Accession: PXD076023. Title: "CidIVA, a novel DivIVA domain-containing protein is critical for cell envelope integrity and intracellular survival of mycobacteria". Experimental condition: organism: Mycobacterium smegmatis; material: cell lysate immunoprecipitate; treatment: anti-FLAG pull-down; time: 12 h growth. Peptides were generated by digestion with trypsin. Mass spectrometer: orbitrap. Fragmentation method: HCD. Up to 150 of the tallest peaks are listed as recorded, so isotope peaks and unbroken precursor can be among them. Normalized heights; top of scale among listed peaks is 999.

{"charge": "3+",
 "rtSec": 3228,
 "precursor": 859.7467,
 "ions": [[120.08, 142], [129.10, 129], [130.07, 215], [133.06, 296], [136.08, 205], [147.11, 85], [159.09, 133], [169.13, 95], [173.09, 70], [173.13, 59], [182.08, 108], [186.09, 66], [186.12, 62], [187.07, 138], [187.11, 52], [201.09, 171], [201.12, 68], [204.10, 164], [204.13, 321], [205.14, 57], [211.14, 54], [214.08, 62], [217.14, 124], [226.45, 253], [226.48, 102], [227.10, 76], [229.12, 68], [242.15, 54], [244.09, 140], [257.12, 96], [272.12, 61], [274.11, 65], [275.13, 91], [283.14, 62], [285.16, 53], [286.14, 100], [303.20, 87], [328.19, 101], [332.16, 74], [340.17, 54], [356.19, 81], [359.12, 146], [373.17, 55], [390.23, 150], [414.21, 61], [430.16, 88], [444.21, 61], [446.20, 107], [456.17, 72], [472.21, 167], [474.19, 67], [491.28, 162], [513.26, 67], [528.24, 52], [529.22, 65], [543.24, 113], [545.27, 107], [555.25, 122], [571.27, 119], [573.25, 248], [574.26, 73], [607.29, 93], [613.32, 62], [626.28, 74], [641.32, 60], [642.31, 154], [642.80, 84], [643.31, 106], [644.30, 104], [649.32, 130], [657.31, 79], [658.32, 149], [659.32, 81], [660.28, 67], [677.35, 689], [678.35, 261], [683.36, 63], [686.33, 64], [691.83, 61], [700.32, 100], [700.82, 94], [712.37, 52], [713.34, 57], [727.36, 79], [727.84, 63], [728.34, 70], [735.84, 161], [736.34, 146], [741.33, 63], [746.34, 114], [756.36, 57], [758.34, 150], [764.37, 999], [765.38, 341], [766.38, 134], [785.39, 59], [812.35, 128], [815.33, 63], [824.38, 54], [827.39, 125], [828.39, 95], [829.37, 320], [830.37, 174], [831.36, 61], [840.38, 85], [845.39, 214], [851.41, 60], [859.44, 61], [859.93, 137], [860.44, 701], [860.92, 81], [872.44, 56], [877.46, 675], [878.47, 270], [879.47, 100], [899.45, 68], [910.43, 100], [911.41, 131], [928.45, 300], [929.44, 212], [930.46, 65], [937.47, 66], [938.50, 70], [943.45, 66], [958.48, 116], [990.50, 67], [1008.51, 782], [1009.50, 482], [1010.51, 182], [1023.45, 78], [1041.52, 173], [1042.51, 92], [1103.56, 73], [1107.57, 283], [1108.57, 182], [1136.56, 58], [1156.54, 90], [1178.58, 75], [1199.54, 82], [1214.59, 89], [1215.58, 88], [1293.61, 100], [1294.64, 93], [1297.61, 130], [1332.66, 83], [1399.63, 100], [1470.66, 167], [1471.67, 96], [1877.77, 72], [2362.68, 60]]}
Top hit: AEASDVANAVLDGADAVMLSGETSVGK (prob. 0.99)
Monoisotopic mass: 2576.2276 Da; Mass error: -3.6 ppm; Intensity explained: 55%; Bond coverage: 22 of 26; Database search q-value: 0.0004; Order not fixed by the main ion series: A1-E2, S4-D5, G13-A14, G21-E22
Fragment matches: 764.37: y(8) | 1008.51: y(10) | 677.35: y(7) | 877.46: y(9) | 1009.50: y(10) M+1 | 765.38: y(8) M+1 | 204.13: y(2) | 829.37: b(9) | 928.45: b(10) | 1107.57: y(11) | 878.47: y(9) M+1 | 678.35: y(7) M+1 | 573.25: b(6) | 1010.51: y(10) M+2 | 1108.57: y(11) M+1 | 830.37: b(9) M+1 | 1041.52: b(11) | 201.09: b(2) | 1470.66: b(16) | 491.28: y(5) | 758.34: b(8) | 390.23: y(4) | 359.12: int DGAD | 244.09: int DGA | 187.07: int AD | 766.38: y(8) M+2 | 911.41: b(10)-NH3 | 129.10: y(1)-H2O | 812.35: b(9)-NH3 | 555.25: b(6)-H2O | 958.48: y(20)-H2O(2+) | 644.30: b(7) | 286.14: int DVA | 879.47: y(9) M+2 | 910.43: b(10)-H2O | 1293.61: y(13) | 1399.63: b(15) | 1471.67: b(16) M+1 | 257.12: int ANA | 1042.51: b(11) M+1 | 1156.54: b(12) | 303.20: y(3) | 147.11: y(1) | 356.19: int VANA | 626.28: b(7)-H2O | 332.16: int MLS | 574.26: b(6) M+1 | 456.17: b(5)-H2O | 173.09: a(2) | 201.12: int LS | 990.50: y(10)-H2O | 474.19: b(5) | 186.09: int AN | 274.11: int ASD | 186.12: y(2)-H2O | 272.12: b(3) | 173.13: int LS-CO | 205.14: y(2) M+1 | 373.17: int ASDV | 285.16: int VAN | 187.11: y(2)-NH3